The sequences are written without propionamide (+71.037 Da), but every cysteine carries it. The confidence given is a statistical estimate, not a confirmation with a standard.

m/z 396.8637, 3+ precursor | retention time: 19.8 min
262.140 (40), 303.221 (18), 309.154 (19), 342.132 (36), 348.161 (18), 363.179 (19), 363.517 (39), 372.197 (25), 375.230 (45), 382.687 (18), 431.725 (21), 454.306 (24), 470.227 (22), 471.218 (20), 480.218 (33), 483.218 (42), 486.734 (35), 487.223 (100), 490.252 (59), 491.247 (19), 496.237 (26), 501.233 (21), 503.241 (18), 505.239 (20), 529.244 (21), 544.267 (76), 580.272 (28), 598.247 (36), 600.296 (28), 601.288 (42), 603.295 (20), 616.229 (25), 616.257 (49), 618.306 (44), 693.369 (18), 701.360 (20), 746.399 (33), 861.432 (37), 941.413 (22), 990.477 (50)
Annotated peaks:
y2: 262.140
y3: 375.230
y4: 490.252
y5: 618.306
y6: 746.399
y7: 861.432
y8: 990.477
y9++: 544.267
y9+++: 363.179
y5-H2O: 600.296
y5-NH3: 601.288
y8-H2O++: 486.734
y8-NH3++: 487.223
PED internal: 342.132
PEDK internal: 470.227
EDKQ internal: 501.233
Proposed sequence: TPEDKQDIDK
Posterior probability: 99%
Mods: none | Calculated mass: 1187.5670 Da | Intensity explained: 53% | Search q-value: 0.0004 | From protein: Septin-5 (SEPTIN5, Q99719) | Taxon: Homo sapiens | Measured neutral mass: 1187.569 Da | Specificity: one end was not made by the enzyme | Order taken from the database: D9-K10

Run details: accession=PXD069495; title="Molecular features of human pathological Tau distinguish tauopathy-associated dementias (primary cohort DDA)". Sample organism: Homo sapiens. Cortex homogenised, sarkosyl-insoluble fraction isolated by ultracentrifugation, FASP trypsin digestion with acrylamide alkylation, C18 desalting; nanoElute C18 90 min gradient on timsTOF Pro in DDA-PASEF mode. Recorded for this sample: material: cerebral cortex; clinical group: chronic traumatic encephalopathy; extract: sarkosyl-insoluble fraction. Proteolytic enzyme: trypsin. Analysis was carried out on timsTOF Pro.